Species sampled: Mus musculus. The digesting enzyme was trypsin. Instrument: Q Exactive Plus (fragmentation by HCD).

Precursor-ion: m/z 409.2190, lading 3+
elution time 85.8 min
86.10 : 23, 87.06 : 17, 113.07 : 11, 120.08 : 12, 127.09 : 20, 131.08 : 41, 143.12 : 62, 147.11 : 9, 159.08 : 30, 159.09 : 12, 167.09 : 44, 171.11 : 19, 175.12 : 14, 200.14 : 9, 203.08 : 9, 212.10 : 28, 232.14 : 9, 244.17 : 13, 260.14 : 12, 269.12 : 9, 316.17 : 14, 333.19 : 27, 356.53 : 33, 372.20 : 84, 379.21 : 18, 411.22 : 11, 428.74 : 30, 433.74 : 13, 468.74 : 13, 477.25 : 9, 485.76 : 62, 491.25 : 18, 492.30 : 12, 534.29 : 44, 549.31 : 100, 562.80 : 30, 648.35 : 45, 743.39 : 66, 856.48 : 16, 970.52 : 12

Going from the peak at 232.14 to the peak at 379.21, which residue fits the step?
Measured gap 147.07 versus residue mass 147.07: a match to phenylalanine (F).

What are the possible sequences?
TGPNLH(cam)GLFGR
Confidence: 90%

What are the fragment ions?
86.10 is immonium L/I, 87.06 is immonium N, 120.08 is immonium F, 131.08 is a2, 143.12 is int(GL-CO), 159.08 is b2, 171.11 is int(GL), 175.12 is y1, 212.10 is int(PN), 232.14 is y2, 269.12 is int(GPN), 356.53 is y9^3+, 372.20 is y6^2+, 379.21 is y3, 428.74 is y7^2+, 477.25 is y8-NH3^2+, 485.76 is y8^2+, 492.30 is y4, 534.29 is y9^2+, 549.31 is y5, 562.80 is y10^2+, 743.39 is y6, 856.48 is y7, 970.52 is y8